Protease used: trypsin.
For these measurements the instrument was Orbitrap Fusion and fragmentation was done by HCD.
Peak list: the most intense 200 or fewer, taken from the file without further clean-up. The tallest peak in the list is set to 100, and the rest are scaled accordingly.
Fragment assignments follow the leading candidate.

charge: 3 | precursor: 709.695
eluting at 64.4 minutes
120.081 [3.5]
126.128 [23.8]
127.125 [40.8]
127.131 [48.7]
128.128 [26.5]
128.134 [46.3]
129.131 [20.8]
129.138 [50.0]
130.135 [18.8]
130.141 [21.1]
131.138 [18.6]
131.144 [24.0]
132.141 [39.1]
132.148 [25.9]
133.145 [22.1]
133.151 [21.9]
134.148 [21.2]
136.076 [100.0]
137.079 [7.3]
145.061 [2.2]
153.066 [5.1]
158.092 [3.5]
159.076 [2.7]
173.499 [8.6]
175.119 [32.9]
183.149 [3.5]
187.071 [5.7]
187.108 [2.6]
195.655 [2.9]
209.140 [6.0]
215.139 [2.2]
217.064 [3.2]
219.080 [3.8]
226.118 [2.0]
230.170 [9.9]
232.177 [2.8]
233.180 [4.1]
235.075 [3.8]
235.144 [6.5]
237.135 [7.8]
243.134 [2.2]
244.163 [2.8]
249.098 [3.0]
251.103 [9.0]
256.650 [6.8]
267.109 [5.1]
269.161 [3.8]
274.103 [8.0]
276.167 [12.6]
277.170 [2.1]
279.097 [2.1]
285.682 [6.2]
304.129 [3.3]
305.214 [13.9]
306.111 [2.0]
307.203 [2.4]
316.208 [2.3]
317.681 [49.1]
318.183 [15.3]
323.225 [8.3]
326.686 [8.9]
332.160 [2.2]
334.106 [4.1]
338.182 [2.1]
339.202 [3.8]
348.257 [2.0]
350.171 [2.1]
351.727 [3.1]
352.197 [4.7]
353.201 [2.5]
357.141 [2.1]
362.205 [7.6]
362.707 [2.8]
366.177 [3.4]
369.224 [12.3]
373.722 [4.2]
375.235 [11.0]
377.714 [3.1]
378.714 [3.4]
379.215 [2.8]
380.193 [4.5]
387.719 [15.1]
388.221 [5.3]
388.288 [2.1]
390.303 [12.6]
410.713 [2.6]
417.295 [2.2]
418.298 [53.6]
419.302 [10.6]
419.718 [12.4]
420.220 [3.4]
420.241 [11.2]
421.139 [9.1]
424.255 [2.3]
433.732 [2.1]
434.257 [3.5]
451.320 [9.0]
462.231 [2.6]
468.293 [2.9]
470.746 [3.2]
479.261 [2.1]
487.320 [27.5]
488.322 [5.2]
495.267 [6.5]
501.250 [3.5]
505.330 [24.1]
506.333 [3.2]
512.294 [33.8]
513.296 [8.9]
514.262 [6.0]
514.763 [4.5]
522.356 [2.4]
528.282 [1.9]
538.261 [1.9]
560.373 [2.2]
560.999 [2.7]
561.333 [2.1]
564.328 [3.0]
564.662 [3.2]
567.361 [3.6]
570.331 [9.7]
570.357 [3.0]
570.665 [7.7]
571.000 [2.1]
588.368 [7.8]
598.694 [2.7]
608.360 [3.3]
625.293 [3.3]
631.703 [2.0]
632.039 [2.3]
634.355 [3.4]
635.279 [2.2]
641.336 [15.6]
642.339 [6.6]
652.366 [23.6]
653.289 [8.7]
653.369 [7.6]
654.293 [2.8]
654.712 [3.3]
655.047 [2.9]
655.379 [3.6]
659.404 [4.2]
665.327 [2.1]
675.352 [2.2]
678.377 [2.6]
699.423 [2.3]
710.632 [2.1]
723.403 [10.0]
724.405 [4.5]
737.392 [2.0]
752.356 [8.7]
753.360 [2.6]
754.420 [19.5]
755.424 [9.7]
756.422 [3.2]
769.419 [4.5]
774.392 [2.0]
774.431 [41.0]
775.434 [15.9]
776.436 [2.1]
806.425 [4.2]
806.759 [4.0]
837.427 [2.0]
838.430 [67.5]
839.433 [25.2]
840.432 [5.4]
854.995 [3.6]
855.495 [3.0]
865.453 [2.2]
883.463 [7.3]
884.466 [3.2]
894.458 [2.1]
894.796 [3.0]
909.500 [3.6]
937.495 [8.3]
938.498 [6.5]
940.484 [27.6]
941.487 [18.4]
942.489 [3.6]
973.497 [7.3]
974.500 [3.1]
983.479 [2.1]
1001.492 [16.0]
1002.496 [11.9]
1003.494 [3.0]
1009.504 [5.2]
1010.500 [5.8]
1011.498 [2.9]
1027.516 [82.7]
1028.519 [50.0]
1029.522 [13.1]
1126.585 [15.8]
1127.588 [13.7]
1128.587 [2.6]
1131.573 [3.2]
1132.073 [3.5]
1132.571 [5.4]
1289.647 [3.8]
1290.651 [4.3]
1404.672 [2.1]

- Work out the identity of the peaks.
  126.13 = tag reporter; 127.13 = tag reporter; 127.13 = tag reporter; 128.13 = tag reporter; 128.13 = tag reporter; 129.13 = tag reporter; 129.14 = tag reporter; 130.14 = tag reporter; 130.14 = tag reporter; 131.14 = tag reporter; 131.14 = tag reporter; 132.14 = tag reporter; 132.15 = tag reporter; 133.15 = tag reporter; 133.15 = tag reporter; 134.15 = tag reporter; 136.08 = imm(Y); 137.08 = imm(Y) M+1; 145.06 = internal SG; 158.09 = y1-NH3; 159.08 = internal AD-CO; 175.12 = y1; 187.07 = internal AD; 187.11 = internal VS; 209.14 = internal HV-CO; 215.14 = internal EL-CO; 217.06 = internal SM[+15.9949]-H2O; 219.08 = internal M[+15.9949]A; 235.08 = internal SM[+15.9949]; 237.14 = internal HV; 243.13 = internal EL; 249.10 = internal EH-H2O; 251.10 = internal DY-CO; 256.65 = y4^2; 267.11 = internal EH; 274.10 = internal SGE; 276.17 = y2; 277.17 = y2 M+1; 279.10 = internal DY; 305.21 = whole tag; 306.11 = internal SM[+15.9949]A; 332.16 = internal YVS-H2O; 334.11 = internal M[+15.9949]AD; 338.18 = internal HVT; 350.17 = internal YVS; 366.18 = internal EHV; 375.24 = y3; 377.71 = y6^2; 380.19 = internal LEH; 390.30 = a1; 418.30 = b1; 419.30 = b1 M+1; 421.14 = internal SM[+15.9949]AD; 462.23 = y8-NH3^2; 470.75 = y8^2; 479.26 = internal LEHV; 487.32 = b2-H2O; 488.32 = b2-H2O M+1; 495.27 = y4-NH3; 505.33 = b2; 506.33 = b2 M+1; 512.29 = y4; 513.30 = y4 M+1; 514.26 = y9^2; 514.76 = y9^2 M+1; 588.37 = b3-CH4SO; 634.36 = b3-H2O; 641.34 = y5; 642.34 = y5 M+1; 652.37 = b3; 653.37 = b3 M+1; 659.40 = b4-CH4SO; 723.40 = b4; 724.41 = b4 M+1; 737.39 = y6-NH3; 754.42 = y6; 755.42 = y6 M+1; 756.42 = y6 M+2; 774.43 = b5-CH4SO; 775.43 = b5-CH4SO M+1; 776.44 = b5-CH4SO M+2; 838.43 = b5; 839.43 = b5 M+1; 840.43 = b5 M+2; 865.45 = y7-H2O; 883.46 = y7; 884.47 = y7 M+1; 937.50 = b6-CH4SO; 938.50 = b6-CH4SO M+1; 940.48 = y8; 941.49 = y8 M+1; 942.49 = y8 M+2; 973.50 = a6; 974.50 = a6 M+1; 983.48 = b6-H2O; 1001.49 = b6; 1002.50 = b6 M+1; 1003.49 = b6 M+2; 1009.50 = y9-H2O; 1010.50 = y9-H2O M+1; 1011.50 = y9-H2O M+2; 1027.52 = y9; 1028.52 = y9 M+1; 1029.52 = y9 M+2; 1126.59 = y10; 1127.59 = y10 M+1; 1128.59 = y10 M+2; 1289.65 = y11; 1290.65 = y11 M+1; 1404.67 = y12

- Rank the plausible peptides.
  [+304.2071]-ISM[+15.9949]ADYVSGELEHVTR
Certainty: firm
Alternatives: none in contention

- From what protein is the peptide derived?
  ATP-dependent 6-phosphofructokinase, liver type (Pfkl, P30835), residues 756 to 771.